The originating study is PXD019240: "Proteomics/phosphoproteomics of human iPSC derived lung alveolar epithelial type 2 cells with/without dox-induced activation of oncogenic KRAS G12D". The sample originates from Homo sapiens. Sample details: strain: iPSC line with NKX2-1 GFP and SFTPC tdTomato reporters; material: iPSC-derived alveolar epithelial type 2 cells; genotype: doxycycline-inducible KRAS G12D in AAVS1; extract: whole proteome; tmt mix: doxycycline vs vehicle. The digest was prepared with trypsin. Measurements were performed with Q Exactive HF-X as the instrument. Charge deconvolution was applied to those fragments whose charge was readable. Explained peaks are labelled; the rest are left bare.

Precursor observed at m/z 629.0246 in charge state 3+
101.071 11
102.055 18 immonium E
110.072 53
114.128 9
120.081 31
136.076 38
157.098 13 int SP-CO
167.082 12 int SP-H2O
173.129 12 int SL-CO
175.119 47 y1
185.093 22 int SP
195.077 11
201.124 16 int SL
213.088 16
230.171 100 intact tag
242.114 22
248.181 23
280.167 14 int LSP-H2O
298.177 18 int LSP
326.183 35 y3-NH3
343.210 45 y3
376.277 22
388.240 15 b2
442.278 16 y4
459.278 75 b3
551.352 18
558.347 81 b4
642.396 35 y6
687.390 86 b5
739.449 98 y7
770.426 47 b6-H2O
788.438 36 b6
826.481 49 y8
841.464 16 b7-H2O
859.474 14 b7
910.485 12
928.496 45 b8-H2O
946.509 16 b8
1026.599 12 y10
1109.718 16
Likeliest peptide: (tmt)-SAAVETASLSPSLVPAR
Reliability: almost certain, 99%
Could also be: none found
Formula: C79[13C]4H142N21[15N]O27; Calculated mass: 1884.0519 Da; Share of listed intensity explained: 78%; Backbone bonds with an ion: 13 of 16; Protein's organism: Homo sapiens; Precursor neutral mass: 1884.052 Da; Stretches of unproven order: S1-A2, S12-L13, P15-A16